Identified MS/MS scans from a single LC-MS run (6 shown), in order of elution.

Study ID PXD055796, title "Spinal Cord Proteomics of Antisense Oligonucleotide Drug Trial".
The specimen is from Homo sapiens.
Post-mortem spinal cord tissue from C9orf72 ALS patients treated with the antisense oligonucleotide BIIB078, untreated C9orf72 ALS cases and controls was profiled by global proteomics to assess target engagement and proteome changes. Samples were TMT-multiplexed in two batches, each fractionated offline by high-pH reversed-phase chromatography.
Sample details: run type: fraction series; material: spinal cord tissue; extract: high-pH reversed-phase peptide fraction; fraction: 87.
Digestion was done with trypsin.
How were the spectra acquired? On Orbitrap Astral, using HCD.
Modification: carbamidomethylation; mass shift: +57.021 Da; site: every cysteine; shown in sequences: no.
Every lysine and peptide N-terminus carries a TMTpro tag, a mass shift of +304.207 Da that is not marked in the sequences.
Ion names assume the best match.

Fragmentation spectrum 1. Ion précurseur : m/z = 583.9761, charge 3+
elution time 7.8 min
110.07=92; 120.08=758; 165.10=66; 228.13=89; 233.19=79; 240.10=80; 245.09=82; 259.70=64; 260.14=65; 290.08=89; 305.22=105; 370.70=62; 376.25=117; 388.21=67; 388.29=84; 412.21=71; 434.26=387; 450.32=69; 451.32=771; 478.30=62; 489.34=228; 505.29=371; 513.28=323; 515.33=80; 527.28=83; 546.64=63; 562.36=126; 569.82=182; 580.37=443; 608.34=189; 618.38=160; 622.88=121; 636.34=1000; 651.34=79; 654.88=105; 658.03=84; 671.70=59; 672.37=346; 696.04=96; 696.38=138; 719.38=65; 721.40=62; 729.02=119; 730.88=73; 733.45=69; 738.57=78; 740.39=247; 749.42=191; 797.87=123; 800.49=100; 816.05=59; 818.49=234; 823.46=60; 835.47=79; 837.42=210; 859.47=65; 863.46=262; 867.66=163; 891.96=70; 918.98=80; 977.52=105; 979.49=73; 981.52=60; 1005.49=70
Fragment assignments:
451.32	y1
580.37	y2
740.39	y3
370.70	y3(2+)
434.26	b1
505.29	b2
636.34	b3
749.42	b4
863.46	b5
562.36	y2-H2O
608.34	a3
835.47	a5
228.13	LN internal
290.08	CE internal
120.08	imm(F)
Plausible peptides:
* EAMLNFCEK (confidence 99%)
Share of listed intensity explained: 49%
From protein: Leiomodin-1 (LMOD1, P29536)
Precursor neutral mass: 1748.906 Da
Order not shown by the fragments: none

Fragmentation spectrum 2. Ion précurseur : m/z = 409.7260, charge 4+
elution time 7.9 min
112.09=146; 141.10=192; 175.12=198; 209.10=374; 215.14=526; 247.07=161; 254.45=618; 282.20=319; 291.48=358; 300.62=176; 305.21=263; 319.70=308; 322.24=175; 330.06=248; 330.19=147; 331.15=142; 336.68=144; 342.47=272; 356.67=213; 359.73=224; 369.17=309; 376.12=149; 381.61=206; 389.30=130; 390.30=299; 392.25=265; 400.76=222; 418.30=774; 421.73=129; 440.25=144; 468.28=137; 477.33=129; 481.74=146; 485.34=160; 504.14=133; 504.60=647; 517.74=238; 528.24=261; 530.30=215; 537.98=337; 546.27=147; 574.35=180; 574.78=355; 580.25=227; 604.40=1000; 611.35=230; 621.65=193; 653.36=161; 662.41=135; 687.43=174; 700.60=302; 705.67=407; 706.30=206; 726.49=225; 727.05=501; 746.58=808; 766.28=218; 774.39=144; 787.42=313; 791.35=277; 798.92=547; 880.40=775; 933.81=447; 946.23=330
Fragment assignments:
175.12	y1
546.27	y4
330.19	y5(2+)
517.74	y8(2+)
418.30	b1
390.30	a1
112.09	imm(R-NH3)
305.21	intact tag
Plausible peptides:
* LALDMEIHAYR (confidence 90%)
Share of listed intensity explained: 12%
From protein: Prelamin-A/C (LMNA, P02545)
Precursor neutral mass: 1634.875 Da
Order not shown by the fragments: A2-L3, D4-E6, H8-Y10

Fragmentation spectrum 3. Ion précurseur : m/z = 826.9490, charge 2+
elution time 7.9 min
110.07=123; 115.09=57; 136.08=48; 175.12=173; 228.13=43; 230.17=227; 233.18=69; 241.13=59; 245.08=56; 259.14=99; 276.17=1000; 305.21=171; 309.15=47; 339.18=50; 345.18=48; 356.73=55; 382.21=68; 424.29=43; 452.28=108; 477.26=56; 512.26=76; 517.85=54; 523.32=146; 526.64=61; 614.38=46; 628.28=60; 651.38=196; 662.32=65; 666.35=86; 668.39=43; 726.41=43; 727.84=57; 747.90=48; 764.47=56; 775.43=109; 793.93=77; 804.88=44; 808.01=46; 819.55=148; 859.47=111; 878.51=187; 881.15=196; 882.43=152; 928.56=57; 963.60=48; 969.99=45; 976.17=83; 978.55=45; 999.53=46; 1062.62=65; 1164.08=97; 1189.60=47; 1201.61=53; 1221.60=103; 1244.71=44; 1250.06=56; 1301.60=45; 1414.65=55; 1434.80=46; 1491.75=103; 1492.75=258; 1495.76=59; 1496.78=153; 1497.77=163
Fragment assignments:
175.12	y1
276.17	y2
662.32	y6
1201.61	y11
452.28	b1
523.32	b2
651.38	b3
764.47	b4
878.51	b5
1062.62	b7
259.14	y2-NH3
1244.71	b9-H2O
424.29	a1
305.21	intact tag
Plausible peptides:
* FAQLNLAAEDTR (confidence 99%)
Share of listed intensity explained: 38%
From protein: Contactin-2 (CNTN2, Q02246)
Precursor neutral mass: 1651.883 Da
Order not shown by the fragments: A8-D10

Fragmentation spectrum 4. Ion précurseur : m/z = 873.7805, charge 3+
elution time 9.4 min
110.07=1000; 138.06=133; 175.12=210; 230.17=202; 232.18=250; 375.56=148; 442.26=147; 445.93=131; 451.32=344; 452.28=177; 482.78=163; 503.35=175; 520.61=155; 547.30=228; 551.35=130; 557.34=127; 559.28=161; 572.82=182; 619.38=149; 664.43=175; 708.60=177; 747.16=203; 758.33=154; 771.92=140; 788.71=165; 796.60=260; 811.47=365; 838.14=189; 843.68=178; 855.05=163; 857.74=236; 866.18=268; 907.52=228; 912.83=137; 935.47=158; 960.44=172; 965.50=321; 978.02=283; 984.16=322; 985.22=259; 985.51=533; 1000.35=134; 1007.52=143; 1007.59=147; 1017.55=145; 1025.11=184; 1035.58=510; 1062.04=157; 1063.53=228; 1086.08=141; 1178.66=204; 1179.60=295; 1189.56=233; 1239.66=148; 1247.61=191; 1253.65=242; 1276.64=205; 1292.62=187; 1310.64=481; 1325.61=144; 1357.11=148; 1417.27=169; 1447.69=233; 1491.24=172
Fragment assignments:
175.12	y1
965.50	y8
1179.60	y10
1310.64	y11
1447.69	y12
452.28	b1
551.35	b2
664.43	b3
907.52	b5
1035.58	b7
1292.62	y11-H2O
1007.59	a7
110.07	imm(H)
Plausible peptides:
* FVLQDGAHHMVDSNEISFIR (confidence 99%)
Share of listed intensity explained: 29%
From protein: Elongation factor G, mitochondrial (GFM1, Q96RP9)
Precursor neutral mass: 2618.320 Da
Order not shown by the fragments: Q4-D5, G6-A7, V11-D12, S13-I19

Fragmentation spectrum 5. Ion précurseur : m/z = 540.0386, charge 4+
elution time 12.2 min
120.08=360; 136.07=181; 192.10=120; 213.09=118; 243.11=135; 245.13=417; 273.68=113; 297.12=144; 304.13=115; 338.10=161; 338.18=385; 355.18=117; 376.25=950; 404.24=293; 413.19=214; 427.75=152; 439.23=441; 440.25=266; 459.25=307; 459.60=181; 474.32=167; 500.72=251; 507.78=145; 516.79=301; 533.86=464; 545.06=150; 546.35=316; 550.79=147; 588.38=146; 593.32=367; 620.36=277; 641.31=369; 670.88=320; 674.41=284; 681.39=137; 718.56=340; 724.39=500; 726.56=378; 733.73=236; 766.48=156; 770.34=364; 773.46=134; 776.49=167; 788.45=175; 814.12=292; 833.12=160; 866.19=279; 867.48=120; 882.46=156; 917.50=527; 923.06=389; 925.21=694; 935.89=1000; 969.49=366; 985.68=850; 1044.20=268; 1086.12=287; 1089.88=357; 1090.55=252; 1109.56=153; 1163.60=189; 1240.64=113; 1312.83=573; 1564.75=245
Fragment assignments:
338.18	y2
439.23	y3
641.31	y5
770.34	y6
1240.64	y10
376.25	b1
546.35	b3
917.50	b6
882.46	y15-H2O(2+)
304.13	AMT internal
120.08	imm(F)
136.07	imm(Y)
Plausible peptides:
* AVAENQPFLIEAMTYR (confidence 90%)
Share of listed intensity explained: 23%
From protein: 2-oxoisovalerate dehydrogenase subunit alpha, mitochondrial (BCKDHA, P12694)
Precursor neutral mass: 2156.125 Da
Order not shown by the fragments: V2-A3, E4-Q6, P7-I10, A12-M13, Y15-R16

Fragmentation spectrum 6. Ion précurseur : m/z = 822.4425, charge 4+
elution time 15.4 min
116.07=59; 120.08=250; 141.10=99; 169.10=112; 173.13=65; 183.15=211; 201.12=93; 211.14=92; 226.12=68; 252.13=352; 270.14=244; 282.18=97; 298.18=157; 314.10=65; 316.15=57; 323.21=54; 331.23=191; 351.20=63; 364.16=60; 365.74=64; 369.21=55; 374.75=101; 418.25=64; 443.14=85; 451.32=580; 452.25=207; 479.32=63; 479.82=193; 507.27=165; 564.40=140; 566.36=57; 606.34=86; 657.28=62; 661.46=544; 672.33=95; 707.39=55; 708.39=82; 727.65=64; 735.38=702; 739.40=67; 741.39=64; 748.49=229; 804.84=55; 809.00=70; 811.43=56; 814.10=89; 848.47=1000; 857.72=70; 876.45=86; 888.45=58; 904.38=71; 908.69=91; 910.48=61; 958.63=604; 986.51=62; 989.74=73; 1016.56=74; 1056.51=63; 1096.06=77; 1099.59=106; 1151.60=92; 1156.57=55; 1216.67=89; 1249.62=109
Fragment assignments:
451.32	y1
564.40	y2
661.46	y3
331.23	y3(2+)
748.49	y4
374.75	y4(2+)
958.63	y6
479.82	y6(2+)
507.27	b2
606.34	b3
735.38	b4
848.47	b5
1016.56	b7
1216.67	b9
365.74	y4-H2O(2+)
1099.59	b8-H2O
707.39	a4
169.10	PA internal
173.13	TV-CO internal
183.15	IP-CO internal
201.12	TV internal
211.14	IP internal
252.13	PAT-H2O internal
270.14	PAT internal
282.18	IPA internal
316.15	DTV internal
369.21	PATV internal
120.08	imm(F)
Plausible peptides:
* SDVEIPATVTAFSFEDDTVPLSPLK (confidence 90%)
Share of listed intensity explained: 70%
From protein: Gamma-adducin (ADD3, Q9UEY8)
Precursor neutral mass: 3285.741 Da
Order not shown by the fragments: S1-D2, P6-A7, T8-V9, T10-V19, P20-L21